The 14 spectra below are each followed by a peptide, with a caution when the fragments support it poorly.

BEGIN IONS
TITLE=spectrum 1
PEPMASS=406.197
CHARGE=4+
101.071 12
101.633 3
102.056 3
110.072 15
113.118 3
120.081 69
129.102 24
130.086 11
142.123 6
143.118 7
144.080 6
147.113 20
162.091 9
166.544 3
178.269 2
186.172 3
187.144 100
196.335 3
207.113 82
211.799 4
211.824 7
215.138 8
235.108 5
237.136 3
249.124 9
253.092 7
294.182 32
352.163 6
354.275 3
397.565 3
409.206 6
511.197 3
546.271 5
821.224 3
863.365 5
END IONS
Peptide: TISFEFDHVHDFK
Confidence: 0.90
Theoretical neutral mass: 1620.7573 Da
Explained peaks: {"147.113": "y1", "294.182": "y2", "409.206": "y3", "546.271": "y4", "215.138": "b2", "129.102": "y1-H2O", "130.086": "y1-NH3", "187.144": "a2", "207.113": "internal SF-CO", "235.108": "internal SF", "237.136": "internal HV", "253.092": "internal DH", "352.163": "internal DHV", "102.056": "Imm-E", "110.072": "Imm-H", "120.081": "Imm-F"}

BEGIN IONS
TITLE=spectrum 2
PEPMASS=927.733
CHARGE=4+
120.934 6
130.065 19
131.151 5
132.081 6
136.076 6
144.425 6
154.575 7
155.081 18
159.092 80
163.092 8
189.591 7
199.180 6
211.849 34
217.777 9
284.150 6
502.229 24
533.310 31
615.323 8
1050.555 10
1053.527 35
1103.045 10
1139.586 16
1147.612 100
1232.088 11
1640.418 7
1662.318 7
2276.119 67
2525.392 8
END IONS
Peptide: LLSGAEDALLRHGVDTNDIDVAWVPGAFEIPFAAK
Confidence: 0.60
Runners-up: anything else (0.40)
Explained peaks: {"533.310": "y5", "1050.555": "y10", "1147.612": "y11", "1053.527": "b20²⁺", "1103.045": "b21²⁺", "2276.119": "b22", "615.323": "y12-NH3²⁺", "199.180": "a2", "155.081": "internal PG", "502.229": "internal PGAFE", "159.092": "Imm-W"}

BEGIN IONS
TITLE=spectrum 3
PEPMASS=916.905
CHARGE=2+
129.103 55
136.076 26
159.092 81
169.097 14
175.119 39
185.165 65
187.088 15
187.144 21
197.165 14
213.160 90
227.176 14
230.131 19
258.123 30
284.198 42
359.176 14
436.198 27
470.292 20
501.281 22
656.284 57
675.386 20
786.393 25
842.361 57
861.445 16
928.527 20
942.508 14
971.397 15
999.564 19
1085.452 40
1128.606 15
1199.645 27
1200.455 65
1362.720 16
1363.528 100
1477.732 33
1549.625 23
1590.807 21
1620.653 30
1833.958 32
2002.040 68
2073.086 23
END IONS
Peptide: VLAWYDNEWGYSC[+71.0371]R
Confidence: 0.90
Explained peaks: {"175.119": "y1", "436.198": "y3", "656.284": "y5", "842.361": "y6", "971.397": "y7", "1085.452": "y8", "1363.528": "y10", "1549.625": "y11", "1620.653": "y12", "213.160": "b2", "284.198": "b3", "185.165": "a2", "230.131": "internal AW-CO", "258.123": "internal AW", "136.076": "Imm-Y", "159.092": "Imm-W"}

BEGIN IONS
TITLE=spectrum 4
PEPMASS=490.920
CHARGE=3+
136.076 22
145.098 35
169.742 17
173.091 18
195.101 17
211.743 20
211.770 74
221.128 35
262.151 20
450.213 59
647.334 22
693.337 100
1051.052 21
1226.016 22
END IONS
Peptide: TATFMILGSVC[+71.0371]TR
Confidence: 0.90
Explained peaks: {"450.213": "y3", "693.337": "y6", "173.091": "b2", "647.334": "b6-H2O", "145.098": "a2"}

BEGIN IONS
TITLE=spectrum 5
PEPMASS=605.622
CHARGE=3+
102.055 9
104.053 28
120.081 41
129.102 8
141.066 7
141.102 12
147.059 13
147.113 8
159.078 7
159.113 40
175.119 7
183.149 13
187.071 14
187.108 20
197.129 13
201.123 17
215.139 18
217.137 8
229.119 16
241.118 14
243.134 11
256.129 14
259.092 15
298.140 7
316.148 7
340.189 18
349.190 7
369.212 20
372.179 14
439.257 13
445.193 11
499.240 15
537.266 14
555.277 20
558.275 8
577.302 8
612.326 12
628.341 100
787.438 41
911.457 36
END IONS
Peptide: EIFFEGC[+71.0371]MPIEVMAK
Confidence: 0.90
Explained peaks: {"147.113": "y1", "349.190": "y3", "577.302": "y5", "787.438": "y7", "243.134": "b2", "537.266": "b4", "129.102": "y1-H2O", "201.123": "y2-NH3", "102.055": "a1", "215.139": "a2", "340.189": "internal PIE", "439.257": "internal PIEV", "104.053": "Imm-M", "120.081": "Imm-F"}

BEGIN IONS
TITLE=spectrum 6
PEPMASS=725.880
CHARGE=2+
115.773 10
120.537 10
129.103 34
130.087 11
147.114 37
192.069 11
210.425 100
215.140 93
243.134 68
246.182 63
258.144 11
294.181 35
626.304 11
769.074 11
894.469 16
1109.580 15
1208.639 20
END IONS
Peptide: EIVNTYVDRDVK
Confidence: 0.90
Theoretical neutral mass: 1449.7464 Da
Explained peaks: {"147.114": "y1", "246.182": "y2", "894.469": "y7", "1109.580": "y9", "1208.639": "y10", "243.134": "b2", "129.103": "y1-H2O", "130.087": "y1-NH3", "215.140": "a2"}

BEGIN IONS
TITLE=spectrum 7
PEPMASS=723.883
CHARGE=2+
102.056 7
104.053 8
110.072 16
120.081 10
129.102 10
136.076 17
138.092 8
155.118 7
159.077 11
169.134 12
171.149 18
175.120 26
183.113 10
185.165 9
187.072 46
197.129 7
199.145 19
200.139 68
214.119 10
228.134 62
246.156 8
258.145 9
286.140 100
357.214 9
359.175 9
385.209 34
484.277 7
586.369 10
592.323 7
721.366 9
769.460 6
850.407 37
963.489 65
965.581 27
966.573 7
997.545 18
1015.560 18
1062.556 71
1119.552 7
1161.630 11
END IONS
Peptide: GEVVVIEENFGVR
Confidence: 0.99
Theoretical neutral mass: 1445.7514 Da
Explained peaks: {"175.120": "y1", "592.323": "y5", "721.366": "y6", "850.407": "y7", "963.489": "y8", "1062.556": "y9", "1161.630": "y10", "187.072": "b2", "286.140": "b3", "385.209": "b4", "484.277": "b5", "159.077": "a2", "258.145": "a3", "357.214": "a4", "171.149": "internal VV-CO", "199.145": "internal VV", "102.056": "Imm-E", "120.081": "Imm-F"}

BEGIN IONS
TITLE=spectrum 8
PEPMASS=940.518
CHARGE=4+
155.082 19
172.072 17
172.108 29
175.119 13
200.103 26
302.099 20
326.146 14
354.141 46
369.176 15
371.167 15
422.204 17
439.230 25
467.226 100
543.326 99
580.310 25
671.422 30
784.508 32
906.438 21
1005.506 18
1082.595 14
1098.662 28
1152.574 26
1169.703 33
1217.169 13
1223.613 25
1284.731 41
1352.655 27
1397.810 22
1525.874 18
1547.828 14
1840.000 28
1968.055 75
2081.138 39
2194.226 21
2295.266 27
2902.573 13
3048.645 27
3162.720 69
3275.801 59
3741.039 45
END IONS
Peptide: QAGNIILFIDELHTLIGAGGAEGAIDASNILKPSLAR
Confidence: 0.99
Theoretical neutral mass: 3758.0367 Da
Explained peaks: {"175.119": "y1", "543.326": "y5", "671.422": "y6", "784.508": "y7", "1098.662": "y10", "1169.703": "y11", "1284.731": "y12", "1397.810": "y13", "1525.874": "y15", "1840.000": "y19", "1968.055": "y21", "2081.138": "y22", "2194.226": "y23", "2295.266": "y24", "2902.573": "y29", "3162.720": "y31", "3275.801": "y32", "200.103": "b2", "371.167": "b4", "354.141": "b4-NH3", "467.226": "b5-NH3", "580.310": "b6-NH3", "1547.828": "b14-H2O", "172.108": "a2", "172.072": "internal GN"}

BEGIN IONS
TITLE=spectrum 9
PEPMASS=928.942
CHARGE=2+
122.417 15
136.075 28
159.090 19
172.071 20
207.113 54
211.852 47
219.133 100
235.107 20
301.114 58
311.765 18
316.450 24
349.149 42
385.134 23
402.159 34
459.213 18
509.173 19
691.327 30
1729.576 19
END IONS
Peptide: SFNWYQQVIATNGESL
Confidence: 0.55
Runners-up: SFNWYQQVIATNGESI (0.35)
Explained peaks (first sequence): {"219.133": "y2", "691.327": "y7", "235.107": "b2", "349.149": "b3", "207.113": "a2", "172.071": "internal NG", "301.114": "internal NGE", "402.159": "internal TNGE", "136.075": "Imm-Y", "159.090": "Imm-W"}

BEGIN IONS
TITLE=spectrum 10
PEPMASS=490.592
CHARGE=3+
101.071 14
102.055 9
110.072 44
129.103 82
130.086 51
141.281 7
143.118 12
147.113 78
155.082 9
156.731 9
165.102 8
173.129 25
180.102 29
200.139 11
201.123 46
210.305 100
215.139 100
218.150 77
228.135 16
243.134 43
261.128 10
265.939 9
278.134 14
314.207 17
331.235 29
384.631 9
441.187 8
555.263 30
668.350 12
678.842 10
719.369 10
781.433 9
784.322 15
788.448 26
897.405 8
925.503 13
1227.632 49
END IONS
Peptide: IESSQHSQEILAK
Confidence: 0.99
Theoretical neutral mass: 1468.7522 Da
Explained peaks: {"147.113": "y1", "218.150": "y2", "331.235": "y3", "788.448": "y7", "925.503": "y8", "1227.632": "y11", "678.842": "y12²⁺", "243.134": "b2", "897.405": "b8", "129.103": "y1-H2O", "130.086": "y1-NH3", "200.139": "y2-H2O", "201.123": "y2-NH3", "314.207": "y3-NH3", "215.139": "a2", "101.071": "Imm-Q", "102.055": "Imm-E", "110.072": "Imm-H"}

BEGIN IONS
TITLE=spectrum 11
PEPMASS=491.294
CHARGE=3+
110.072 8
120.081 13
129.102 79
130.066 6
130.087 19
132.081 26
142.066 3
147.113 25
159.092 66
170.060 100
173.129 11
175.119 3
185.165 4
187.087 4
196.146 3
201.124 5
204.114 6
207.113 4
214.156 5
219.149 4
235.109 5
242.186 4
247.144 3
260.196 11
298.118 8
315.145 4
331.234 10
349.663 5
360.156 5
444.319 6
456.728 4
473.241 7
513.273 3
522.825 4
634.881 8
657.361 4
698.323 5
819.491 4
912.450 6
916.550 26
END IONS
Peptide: WQIKPFDLIALK
Confidence: 0.99
Theoretical neutral mass: 1470.8599 Da
Explained peaks: {"147.113": "y1", "260.196": "y2", "331.234": "y3", "444.319": "y4", "819.491": "y7", "916.550": "y8", "522.825": "y9²⁺", "315.145": "b2", "129.102": "y1-H2O", "130.087": "y1-NH3", "242.186": "y2-H2O", "634.881": "y11-NH3²⁺", "298.118": "b2-NH3", "360.156": "internal PFD", "473.241": "internal PFDL", "657.361": "internal PFDLIA", "120.081": "Imm-F", "159.092": "Imm-W"}

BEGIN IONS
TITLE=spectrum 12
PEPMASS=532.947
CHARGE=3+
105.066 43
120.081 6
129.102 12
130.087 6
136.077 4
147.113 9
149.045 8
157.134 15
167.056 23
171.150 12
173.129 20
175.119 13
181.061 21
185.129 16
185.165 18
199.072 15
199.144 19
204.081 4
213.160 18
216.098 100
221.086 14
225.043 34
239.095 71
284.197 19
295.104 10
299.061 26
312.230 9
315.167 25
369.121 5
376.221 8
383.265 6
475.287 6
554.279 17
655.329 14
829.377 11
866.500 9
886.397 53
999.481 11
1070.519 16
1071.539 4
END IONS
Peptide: SQVVIAIGC[+71.0371]TGGQHR
Confidence: 0.90
Explained peaks: {"175.119": "y1", "554.279": "y5", "655.329": "y6", "829.377": "y7", "886.397": "y8", "999.481": "y9", "1070.519": "y10", "216.098": "b2", "315.167": "b3", "199.072": "b2-NH3", "284.197": "internal VIA", "312.230": "internal VVI", "383.265": "internal VVIA"}

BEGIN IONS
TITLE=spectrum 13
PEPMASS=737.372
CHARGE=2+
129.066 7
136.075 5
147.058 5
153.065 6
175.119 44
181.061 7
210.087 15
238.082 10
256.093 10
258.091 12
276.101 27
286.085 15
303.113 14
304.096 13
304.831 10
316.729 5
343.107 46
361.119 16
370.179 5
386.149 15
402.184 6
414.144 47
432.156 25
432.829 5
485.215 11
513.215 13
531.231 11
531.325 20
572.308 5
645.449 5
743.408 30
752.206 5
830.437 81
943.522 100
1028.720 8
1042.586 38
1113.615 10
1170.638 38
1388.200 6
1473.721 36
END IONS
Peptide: EC[+71.0371]GAVISPDKIDR
Confidence: 0.90
Explained peaks: {"175.119": "y1", "531.325": "y4", "743.408": "y6", "830.437": "y7", "943.522": "y8", "1042.586": "y9", "1113.615": "y10", "1170.638": "y11", "304.096": "b2", "361.119": "b3", "432.156": "b4", "531.231": "b5", "286.085": "b2-H2O", "343.107": "b3-H2O", "414.144": "b4-H2O", "513.215": "b5-H2O", "276.101": "a2", "129.066": "internal GA", "303.113": "internal C[+71.0371]GA", "402.184": "internal C[+71.0371]GAV"}

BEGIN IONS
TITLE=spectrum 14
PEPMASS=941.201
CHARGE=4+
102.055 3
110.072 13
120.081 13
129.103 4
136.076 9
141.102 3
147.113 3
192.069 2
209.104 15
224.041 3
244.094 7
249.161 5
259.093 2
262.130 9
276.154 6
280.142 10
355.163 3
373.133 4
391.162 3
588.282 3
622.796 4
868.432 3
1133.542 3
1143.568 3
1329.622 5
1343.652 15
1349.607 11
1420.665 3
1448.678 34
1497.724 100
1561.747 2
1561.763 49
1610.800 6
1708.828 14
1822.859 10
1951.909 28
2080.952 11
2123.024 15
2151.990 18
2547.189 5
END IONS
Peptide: HAAPFQSLHDAC[+71.0371]VIFNEEALPAGEQFSFKTEEK
Confidence: 0.90
Explained peaks: {"147.113": "y1", "276.154": "y2", "868.432": "y7", "1143.568": "y9", "1329.622": "y11", "1497.724": "y13", "1610.800": "y14", "209.104": "b2", "280.142": "b3", "588.282": "b11²⁺", "1349.607": "b12", "1448.678": "b13", "1561.763": "b14", "1708.828": "b15", "1822.859": "b16", "1951.909": "b17", "2080.952": "b18", "2151.990": "b19", "129.103": "y1-H2O", "262.130": "b3-H2O", "244.094": "internal NE", "259.093": "internal EE", "355.163": "internal PAGE", "373.133": "internal NEE", "391.162": "internal FNE", "102.055": "Imm-E", "110.072": "Imm-H", "120.081": "Imm-F"}

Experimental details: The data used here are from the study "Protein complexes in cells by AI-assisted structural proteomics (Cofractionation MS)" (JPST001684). Derived from Bacillus subtilis subsp. subtilis str. 168. Proteolysis was carried out with trypsin. Mass spectrometer used: Q Exactive.